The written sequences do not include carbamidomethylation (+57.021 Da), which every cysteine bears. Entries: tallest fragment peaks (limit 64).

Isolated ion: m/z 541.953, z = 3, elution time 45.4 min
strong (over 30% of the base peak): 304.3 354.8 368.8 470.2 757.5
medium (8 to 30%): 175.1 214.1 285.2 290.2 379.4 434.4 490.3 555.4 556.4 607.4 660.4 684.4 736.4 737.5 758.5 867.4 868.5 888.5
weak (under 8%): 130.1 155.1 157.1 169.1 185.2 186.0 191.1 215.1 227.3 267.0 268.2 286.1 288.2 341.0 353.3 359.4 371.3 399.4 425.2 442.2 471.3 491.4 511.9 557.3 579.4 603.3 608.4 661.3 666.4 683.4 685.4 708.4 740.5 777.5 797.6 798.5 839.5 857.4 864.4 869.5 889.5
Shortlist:
- RLAEHEMPGLMALR [secure, 99%]
Mods: none | Elemental formula: C69H118N22O19S2 | Calculated mass: 1622.8385 Da | Cleavages seen: 10 of 13 | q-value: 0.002 | Source protein: Adenosylhomocysteinase (ahcY, A4ZHR8) | Species: Mycolicibacterium smegmatis | Specificity: one end was not made by the enzyme
Fragment assignments: 157.1 is y1-H2O | 175.1 is y1 | 288.2 is y2 | 304.3 is b5²⁺ | 359.4 is y3 | 368.8 is b6²⁺ | 379.4 is y7²⁺ | 434.4 is b7²⁺ | 470.2 is b4 | 471.3 is b4 13C | 490.3 is y4 | 579.4 is a5 | 603.3 is y5 | 607.4 is b5 | 608.4 is b5 13C | 660.4 is y6 | 661.3 is y6 13C | 736.4 is b6 | 737.5 is b6 13C | 740.5 is y7-NH3 | 757.5 is y7 | 758.5 is y7 13C | 867.4 is b7 | 888.5 is y8 | 889.5 is y8 13C

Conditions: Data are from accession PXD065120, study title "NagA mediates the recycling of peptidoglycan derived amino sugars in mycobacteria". Biological source: Mycolicibacterium smegmatis. The sample: material: whole cells; medium: Middlebrook 7H9; time: mid-exponential phase (OD600 0.8); genotype: nagA deletion mutant. Digestion of the proteins employed trypsin. Analysis was carried out on Orbitrap Fusion. Fragments were measured at unit resolution, so match them within 0.5 m/z.